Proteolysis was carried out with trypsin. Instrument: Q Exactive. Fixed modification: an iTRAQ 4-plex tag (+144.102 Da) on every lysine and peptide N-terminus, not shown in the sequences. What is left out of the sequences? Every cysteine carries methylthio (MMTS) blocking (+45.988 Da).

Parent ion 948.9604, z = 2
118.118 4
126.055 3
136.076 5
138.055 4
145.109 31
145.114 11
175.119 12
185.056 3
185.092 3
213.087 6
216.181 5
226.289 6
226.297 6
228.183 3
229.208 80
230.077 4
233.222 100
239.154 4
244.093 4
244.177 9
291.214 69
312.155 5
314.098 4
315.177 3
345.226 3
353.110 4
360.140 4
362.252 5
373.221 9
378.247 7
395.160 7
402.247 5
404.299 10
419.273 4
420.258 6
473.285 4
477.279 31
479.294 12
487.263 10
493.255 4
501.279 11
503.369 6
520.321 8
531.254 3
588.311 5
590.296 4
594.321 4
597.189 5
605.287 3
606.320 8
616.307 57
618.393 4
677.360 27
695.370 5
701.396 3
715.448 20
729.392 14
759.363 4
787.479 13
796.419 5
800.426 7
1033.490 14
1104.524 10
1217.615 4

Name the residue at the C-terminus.
K = lysine.

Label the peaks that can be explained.
tag ion = 145.109; a1 = 216.181; b1 = 244.177; y1 = 291.214; a2 = 345.226; b2 = 373.221; y2-H2O = 402.247; y2 = 420.258; a3 = 473.285; y3 = 477.279; b3 = 501.279; y4-H2O = 588.311; y4 = 606.320; b4 = 616.307; y5 = 677.360; a5 = 701.396; b5 = 729.392; b6 = 800.426; y9-CH4SO = 1033.490; y10-CH4SO = 1104.524; y11-CH4SO = 1217.615

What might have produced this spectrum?
VEQDLAM[+15.9949]GTDAEGEK
Match confidence: 99%

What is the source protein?
Syntaxin-binding protein 1 (Stxbp1, O08599), residues 368 to 382.

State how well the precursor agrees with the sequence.
Error in ppm: +1.9 (calculated m/z 948.9586).

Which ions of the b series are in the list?
b1, b2, b3, b4, b5 and b6.